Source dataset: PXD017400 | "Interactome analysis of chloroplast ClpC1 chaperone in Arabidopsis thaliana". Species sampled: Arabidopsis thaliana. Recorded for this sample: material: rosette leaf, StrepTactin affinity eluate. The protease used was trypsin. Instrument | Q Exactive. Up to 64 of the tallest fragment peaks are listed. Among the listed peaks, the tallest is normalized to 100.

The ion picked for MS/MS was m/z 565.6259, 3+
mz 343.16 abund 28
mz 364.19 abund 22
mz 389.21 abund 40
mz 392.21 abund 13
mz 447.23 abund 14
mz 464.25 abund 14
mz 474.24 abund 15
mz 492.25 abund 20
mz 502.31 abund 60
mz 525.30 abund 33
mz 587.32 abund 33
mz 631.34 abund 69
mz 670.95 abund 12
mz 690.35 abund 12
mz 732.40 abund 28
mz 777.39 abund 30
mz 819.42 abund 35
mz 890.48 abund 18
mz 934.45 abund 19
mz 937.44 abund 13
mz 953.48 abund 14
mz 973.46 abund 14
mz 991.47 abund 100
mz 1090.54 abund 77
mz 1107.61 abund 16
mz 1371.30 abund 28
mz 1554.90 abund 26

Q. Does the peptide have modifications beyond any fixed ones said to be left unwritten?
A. No, there is none to report.

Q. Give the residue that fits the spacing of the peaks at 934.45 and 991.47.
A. The spacing comes out at 57.02. That corresponds to glycine (G), residue mass 57.02.

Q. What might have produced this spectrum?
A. GASIYIVGDSTEINQK
Assignment confidence: 0.99

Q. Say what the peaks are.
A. y3 389.21, a5 464.25, b5-18 474.24, b5 492.25, b6-18 587.32, y5 631.34, y6 732.40, y7 819.42, y8 934.45, y9-18 973.46, y9 991.47, y10 1090.54

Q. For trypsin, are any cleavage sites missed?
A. None were missed.

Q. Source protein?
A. Probable inactive shikimate kinase like 2, chloroplastic (SKL2, O82290), residues 185 to 200 (shared; other genes: 1).